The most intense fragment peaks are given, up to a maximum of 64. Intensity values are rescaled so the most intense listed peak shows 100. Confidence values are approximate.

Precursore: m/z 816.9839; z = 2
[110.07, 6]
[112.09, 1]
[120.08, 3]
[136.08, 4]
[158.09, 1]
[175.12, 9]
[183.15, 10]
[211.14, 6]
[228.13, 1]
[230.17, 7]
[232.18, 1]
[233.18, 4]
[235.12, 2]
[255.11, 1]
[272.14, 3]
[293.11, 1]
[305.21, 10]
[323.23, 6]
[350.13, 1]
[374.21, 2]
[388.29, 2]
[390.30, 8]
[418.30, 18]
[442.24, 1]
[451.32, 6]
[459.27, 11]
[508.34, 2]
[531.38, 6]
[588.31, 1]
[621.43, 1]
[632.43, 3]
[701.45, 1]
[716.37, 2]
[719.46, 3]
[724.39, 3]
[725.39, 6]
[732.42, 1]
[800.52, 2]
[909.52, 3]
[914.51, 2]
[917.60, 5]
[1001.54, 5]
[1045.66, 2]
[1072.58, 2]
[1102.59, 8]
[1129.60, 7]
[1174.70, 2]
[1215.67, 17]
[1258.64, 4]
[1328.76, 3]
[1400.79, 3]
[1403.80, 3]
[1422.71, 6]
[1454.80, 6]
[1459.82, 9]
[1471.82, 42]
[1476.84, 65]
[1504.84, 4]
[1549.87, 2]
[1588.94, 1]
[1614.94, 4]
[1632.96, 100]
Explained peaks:
| m/z | ion |
|---|---|
| 175.12 | y1 +R |
| 459.27 | y4 +GLN |
| 588.31 | y5 +E |
| 716.37 | y6 +Q |
| 914.51 | y8 +VV |
| 1001.54 | y9 +S |
| 1102.59 | y10 +T |
| 1215.67 | y11 +L |
| 418.30 | b1 +[+304.2071]-I |
| 531.38 | b2 +L |
| 632.43 | b3 +T |
| 719.46 | b4 +S |
| 917.60 | b6 +VV |
| 1045.66 | b7 +Q |
| 1174.70 | b8 +E |
| 158.09 | y1-NH3 |
| 272.14 | y2-NH3 |
| 442.24 | y4-NH3 |
| 701.45 | b4-H2O |
| 800.52 | b5-H2O |
| 390.30 | a1 |
| 1632.96 | precursor |
| 112.09 | imm(R-NH3) |
| 305.21 | whole tag |
Interpretation: [+304.2071]-ILTSVVQEGLNR (almost certain, 99%)
Modifications: a TMTpro tag on the N-terminus
Molecular formula: C65[13C]7H126N18[15N]2O22
Precursor mass error: +0.1 ppm
Bond coverage: 8 of 11
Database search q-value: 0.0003
Protein match: Protein YIF1 (YIF1A, A0A9F2QWE4)
Taxon: Python bivittatus
Residues whose order the peaks leave open: G9-N11

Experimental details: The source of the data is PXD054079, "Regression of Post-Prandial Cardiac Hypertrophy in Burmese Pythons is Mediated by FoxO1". Sample source (organism): Python bivittatus. The peptides come from proteins digested with trypsin. Run on Q Exactive HF-X. Peaks come from MaxQuant's processed lists, in which most multiply charged fragments are given as 1+.